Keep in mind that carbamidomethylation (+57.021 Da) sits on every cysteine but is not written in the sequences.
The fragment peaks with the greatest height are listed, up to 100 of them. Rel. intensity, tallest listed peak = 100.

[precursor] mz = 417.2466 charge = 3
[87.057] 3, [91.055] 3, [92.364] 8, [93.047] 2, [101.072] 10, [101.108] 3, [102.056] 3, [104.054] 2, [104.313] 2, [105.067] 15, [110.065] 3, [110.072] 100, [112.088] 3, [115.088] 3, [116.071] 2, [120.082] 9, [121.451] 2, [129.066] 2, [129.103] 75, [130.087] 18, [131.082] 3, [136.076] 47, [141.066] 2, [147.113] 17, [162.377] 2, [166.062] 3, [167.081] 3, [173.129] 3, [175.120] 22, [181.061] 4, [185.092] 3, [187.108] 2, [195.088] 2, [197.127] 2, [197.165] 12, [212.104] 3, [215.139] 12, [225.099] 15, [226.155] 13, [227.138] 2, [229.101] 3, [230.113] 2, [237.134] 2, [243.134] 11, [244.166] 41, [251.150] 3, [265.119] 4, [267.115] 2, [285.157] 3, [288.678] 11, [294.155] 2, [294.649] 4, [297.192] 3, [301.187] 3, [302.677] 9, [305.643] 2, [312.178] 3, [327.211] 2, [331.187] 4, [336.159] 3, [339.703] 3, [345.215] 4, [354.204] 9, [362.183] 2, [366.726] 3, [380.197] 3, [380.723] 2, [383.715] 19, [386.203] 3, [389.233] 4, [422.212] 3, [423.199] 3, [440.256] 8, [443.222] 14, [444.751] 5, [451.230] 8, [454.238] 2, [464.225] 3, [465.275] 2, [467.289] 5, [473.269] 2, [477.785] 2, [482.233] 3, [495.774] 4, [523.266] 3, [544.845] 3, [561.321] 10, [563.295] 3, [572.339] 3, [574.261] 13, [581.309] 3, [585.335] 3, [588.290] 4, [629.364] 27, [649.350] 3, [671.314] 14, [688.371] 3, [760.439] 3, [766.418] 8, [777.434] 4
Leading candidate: KLELHGVQTPK (confident, 99%)
Modifications: none
Chemical formula: C56H96N16O16
Precursor mass error: -0.8 ppm
Explained intensity: 54%
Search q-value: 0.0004
Taxon: Salmo salar
Observed mass: 1248.718 Da
Peak labels:
  147.113 y1
  244.166 y2
  345.215 y3
  473.269 y4
  572.339 y5
  629.364 y6
  766.418 y7
  383.715 y7^2
  440.256 y8^2
  561.321 y10^2
  339.703 b6^2
  389.233 b7^2
  129.103 y1-H2O
  130.087 y1-NH3
  226.155 y2-H2O
  227.138 y2-NH3
  495.774 y9-H2O^2
  354.204 b3-NH3
  467.289 b4-NH3
  302.677 b5-NH3^2
  331.187 b6-NH3^2
  760.439 b7-NH3
  380.723 b7-NH3^2
  444.751 b8-NH3^2
  101.108 a1
  285.157 internal GVQ
  294.155 internal HGV
  386.203 internal GVQT
  422.212 internal HGVQ
  101.072 imm(Q)
  102.056 imm(E)
  110.072 imm(H)

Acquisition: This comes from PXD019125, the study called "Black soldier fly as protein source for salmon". Sample from Salmo salar. Skin mucus soluble protein (20 µg in PBS, pH 8 with ammonium bicarbonate) digested with trypsin overnight; nanoLC (Ultimate 3000) coupled to Q Exactive LC-MS/MS; MaxQuant label-free (MaxLFQ) quantification against salmon proteome. Experimental condition: material: skin mucus; time: 7 weeks of feeding. enzyme=trypsin. MS/MS on Q Exactive, fragmentation by HCD.